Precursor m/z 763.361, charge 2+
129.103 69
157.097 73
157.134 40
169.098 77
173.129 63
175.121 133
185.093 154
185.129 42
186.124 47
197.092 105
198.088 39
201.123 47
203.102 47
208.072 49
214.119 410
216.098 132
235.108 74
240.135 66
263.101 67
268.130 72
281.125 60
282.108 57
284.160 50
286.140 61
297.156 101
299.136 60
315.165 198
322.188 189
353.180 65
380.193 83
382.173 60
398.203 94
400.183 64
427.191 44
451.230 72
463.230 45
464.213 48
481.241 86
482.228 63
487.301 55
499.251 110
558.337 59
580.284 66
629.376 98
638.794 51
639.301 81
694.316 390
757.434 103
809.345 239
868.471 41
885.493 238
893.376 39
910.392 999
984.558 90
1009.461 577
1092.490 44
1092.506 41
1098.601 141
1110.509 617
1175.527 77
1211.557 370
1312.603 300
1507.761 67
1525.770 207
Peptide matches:
  VNTTTVTDNEEFR | secure
Mods: none
Monoisotopic mass: 1524.7056 Da
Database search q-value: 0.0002
Protein match: Activator of Hsp90 ATPase AHSA1-like N-terminal domain-containing protein (SMACR_00671, A0A8S8ZWQ8)
Protein positions: 190-202
Protein's organism: Sordaria macrospora
Observed mass: 1524.707 Da
Peak annotations: 173.129 (internal-TV-28) | 175.121 (y1) | 185.093 (internal-TT-18) | 186.124 (a2) | 197.092 (b2-17) | 198.088 (internal-NT-18) | 201.123 (internal-TV) | 203.102 (internal-TT) | 214.119 (b2) | 216.098 (internal-NT) | 297.156 (b3-18) | 315.165 (b3) | 322.188 (y2) | 398.203 (b4-18) | 451.230 (y3) | 499.251 (b5-18) | 694.316 (y5) | 809.345 (y6) | 910.392 (y7) | 1009.461 (y8) | 1092.490 (y9-18) | 1110.509 (y9) | 1211.557 (y10) | 1312.603 (y11)

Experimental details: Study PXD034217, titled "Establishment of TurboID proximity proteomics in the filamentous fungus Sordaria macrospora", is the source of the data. The analysed material came from Sordaria macrospora. Conditions of this sample: material: mycelium; medium: Sordaria Westergaard's medium with 50 nM biotin and 40 mg/L arginine; time: 4 days growth; treatment: biotin boost 10 µM, 30 min; extract: biotin affinity purification (Strep-Tactin). The proteins underwent trypsin digestion. The instrument used was Q Exactive HF. These are deconvoluted peaks, so an ion of higher charge, the precursor included, can appear at its 1+ m/z.